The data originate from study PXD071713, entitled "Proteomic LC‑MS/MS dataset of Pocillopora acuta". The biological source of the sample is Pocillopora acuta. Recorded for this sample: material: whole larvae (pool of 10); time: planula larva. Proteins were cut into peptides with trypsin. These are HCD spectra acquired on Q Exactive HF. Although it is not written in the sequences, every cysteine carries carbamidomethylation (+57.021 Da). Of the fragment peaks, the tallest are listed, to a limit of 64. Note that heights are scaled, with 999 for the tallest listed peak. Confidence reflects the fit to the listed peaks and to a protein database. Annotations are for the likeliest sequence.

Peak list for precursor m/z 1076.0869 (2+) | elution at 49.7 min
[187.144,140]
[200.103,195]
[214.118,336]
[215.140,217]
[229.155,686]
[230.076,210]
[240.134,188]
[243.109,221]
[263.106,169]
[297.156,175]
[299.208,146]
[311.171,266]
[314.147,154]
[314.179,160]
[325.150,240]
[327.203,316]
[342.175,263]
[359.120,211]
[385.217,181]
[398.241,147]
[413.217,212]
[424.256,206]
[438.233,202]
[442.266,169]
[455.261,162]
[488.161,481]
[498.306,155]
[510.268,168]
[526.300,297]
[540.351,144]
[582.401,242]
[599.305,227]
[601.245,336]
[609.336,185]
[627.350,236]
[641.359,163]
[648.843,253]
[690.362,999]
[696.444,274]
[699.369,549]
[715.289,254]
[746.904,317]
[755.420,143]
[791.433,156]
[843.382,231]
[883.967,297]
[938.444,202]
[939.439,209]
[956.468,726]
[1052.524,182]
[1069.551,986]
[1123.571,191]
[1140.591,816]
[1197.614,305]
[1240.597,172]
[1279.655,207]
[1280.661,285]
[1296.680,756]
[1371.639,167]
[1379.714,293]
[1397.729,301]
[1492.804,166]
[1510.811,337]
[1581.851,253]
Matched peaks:
m/z 187.144: internal-TI-CO
m/z 200.103: internal-AQ
m/z 214.118: internal-GGV
m/z 215.140: internal-TI
m/z 229.155: y2+
m/z 230.076: b2+
m/z 243.109: internal-QGG
m/z 314.147: internal-AQGG
m/z 327.203: internal-GGVL
m/z 342.175: internal-QGGV
m/z 359.120: b3+
m/z 442.266: y5+
m/z 488.161: b4+
m/z 599.305: b11++
m/z 601.245: b5+
m/z 641.359: y7+
m/z 648.843: b12++
m/z 690.362: b13-H2O++
m/z 699.369: b13++
m/z 715.289: b6+
m/z 746.904: b14-H2O++
m/z 791.433: b15++
m/z 843.382: b7+
m/z 883.967: b17++
m/z 939.439: b8-NH3+
m/z 956.468: b8+
m/z 1052.524: b9-NH3+
m/z 1069.551: b9+
m/z 1123.571: b10-NH3+
m/z 1140.591: b10+
m/z 1197.614: b11+
m/z 1279.655: b12-NH3+
m/z 1280.661: b12-NH3+ 13C
m/z 1296.680: b12+
m/z 1379.714: b13-H2O+
m/z 1397.729: b13+
m/z 1492.804: b14-H2O+
m/z 1510.811: b14+
m/z 1581.851: b15+
Peptide call: NDEELNKLLAGVTIAQGGVLP (very strong)
Chemical formula: C94H159N25O32 | Bond coverage: 17 of 20 | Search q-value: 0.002 | Peptide ends: one end was not made by the enzyme | Order not shown by the fragments: N1-D2, G18-V19, L20-P21